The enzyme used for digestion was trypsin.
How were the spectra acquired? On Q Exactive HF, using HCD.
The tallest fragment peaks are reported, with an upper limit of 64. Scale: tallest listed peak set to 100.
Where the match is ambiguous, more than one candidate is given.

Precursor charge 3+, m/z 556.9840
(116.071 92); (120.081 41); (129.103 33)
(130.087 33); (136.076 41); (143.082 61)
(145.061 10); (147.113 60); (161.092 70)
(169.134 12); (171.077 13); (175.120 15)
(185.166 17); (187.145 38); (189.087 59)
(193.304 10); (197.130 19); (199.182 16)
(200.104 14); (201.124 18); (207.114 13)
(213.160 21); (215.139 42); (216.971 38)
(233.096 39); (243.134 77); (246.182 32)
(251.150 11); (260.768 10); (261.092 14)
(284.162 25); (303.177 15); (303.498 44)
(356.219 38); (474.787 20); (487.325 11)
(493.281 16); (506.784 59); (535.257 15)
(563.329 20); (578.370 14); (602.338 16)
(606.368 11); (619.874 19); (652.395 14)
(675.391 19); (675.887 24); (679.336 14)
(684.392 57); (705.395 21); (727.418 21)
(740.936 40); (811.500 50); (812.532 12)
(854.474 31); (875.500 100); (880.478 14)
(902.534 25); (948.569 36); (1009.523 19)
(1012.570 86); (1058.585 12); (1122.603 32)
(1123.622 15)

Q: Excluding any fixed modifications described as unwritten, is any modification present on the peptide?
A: Yes, oxidation on M10.

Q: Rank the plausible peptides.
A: STIELIHGLM(+15.99)AQIVK - almost certain

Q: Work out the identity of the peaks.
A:
  129.103 y1-H2O
  130.087 y1-NH3
  147.113 y1
  161.092 a2
  171.077 b2-H2O
  189.087 b2
  246.182 y2
  284.162 b3-H2O
  356.219 internal-IEL
  474.787 y9-CH4SO^2
  487.325 y4
  493.281 internal-ELIH
  506.784 y9^2
  563.329 y10^2
  619.874 y11^2
  652.395 y12-CH4SO^2
  675.391 y12-H2O^2
  675.887 y12-NH3^2
  684.392 y12^2
  705.395 y6
  740.936 y13^2
  875.500 y8
  948.569 y9-CH4SO
  1012.570 y9

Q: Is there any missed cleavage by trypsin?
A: The peptide contains none.

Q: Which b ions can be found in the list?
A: b2.